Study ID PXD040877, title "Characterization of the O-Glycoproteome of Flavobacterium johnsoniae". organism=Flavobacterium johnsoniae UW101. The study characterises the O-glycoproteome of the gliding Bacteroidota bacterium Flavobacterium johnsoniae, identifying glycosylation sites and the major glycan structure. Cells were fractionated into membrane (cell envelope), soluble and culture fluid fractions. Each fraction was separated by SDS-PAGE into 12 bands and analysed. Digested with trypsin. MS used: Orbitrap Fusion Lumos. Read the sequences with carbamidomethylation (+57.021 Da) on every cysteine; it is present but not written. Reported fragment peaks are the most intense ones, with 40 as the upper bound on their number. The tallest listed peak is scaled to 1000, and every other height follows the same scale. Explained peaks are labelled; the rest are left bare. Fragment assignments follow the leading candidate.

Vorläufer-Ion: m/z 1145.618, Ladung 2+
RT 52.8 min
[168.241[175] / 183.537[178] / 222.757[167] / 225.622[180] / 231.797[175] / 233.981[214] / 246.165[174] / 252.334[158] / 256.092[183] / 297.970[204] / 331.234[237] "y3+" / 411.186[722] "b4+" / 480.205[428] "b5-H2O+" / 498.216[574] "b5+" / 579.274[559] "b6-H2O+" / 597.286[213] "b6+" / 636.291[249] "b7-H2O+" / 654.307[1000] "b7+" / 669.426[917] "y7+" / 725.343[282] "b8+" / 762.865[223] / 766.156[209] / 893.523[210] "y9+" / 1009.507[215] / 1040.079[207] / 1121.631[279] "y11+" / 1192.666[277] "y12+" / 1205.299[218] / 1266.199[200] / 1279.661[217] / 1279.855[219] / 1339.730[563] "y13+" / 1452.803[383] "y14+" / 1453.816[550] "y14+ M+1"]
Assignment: (pyro)-QIADSVGAILFADISHPAGLIAK (confidence 99%)
Calculated mass: 2289.2369 Da; Intensity explained: 68%; Bonds covered: 12 of 22; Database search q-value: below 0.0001; Source protein: Serine hydroxymethyltransferase (glyA, A5FEF4); Residues: 181-203; Neutral mass: 2289.221 Da